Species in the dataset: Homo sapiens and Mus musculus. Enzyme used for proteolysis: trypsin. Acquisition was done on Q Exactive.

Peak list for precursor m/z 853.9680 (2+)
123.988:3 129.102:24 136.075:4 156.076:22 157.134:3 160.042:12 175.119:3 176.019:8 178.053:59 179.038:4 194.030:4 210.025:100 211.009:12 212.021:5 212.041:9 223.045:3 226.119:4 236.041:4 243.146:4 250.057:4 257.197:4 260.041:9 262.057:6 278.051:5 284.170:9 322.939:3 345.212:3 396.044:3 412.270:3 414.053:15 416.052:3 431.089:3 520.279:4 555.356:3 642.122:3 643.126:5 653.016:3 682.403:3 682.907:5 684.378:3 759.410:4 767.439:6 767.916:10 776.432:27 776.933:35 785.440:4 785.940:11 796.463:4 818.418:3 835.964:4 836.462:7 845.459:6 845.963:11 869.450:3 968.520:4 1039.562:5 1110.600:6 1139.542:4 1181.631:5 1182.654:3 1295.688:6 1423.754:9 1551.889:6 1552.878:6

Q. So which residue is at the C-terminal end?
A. H, histidine.

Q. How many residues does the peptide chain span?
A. It has 16 residues.

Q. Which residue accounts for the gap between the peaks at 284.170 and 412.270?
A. Gap: 128.100 | Match: lysine (K) | Residue mass: 128.095

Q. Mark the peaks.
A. y1 (156.08); y2 (284.17); y3 (412.27); b10^2 (520.28); y13^2 (682.40); y13^2 isotope (682.91); b6 (684.38); b15-H2O^2 (767.44); b15-NH3^2 (767.92); b15^2 (776.43); b15^2 isotope (776.93); y15^2 (796.46); parent-NH3^2 (845.46); parent-NH3^2 isotope (845.96); b8 (869.45); b9 (968.52); b10 (1039.56); b11 (1110.60); b12 (1181.63); b13 (1295.69); b14 (1423.75); b15 (1551.89)

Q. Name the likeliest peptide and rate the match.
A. {"DLDRIAGQVAAANKKH": 0.99}

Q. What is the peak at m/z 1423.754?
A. At m/z 1423.754 the ion is b14, which denotes the first 14 residues (DLDRIAGQVAAANK), charge 1+.

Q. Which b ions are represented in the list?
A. b6, b8, b9, b10, b11, b12, b13, b14 and b15.

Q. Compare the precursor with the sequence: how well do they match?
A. Theoretical m/z = 853.9685, thus error = -0.5 ppm.

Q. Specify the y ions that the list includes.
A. y1, y2, y3, y13 and y15.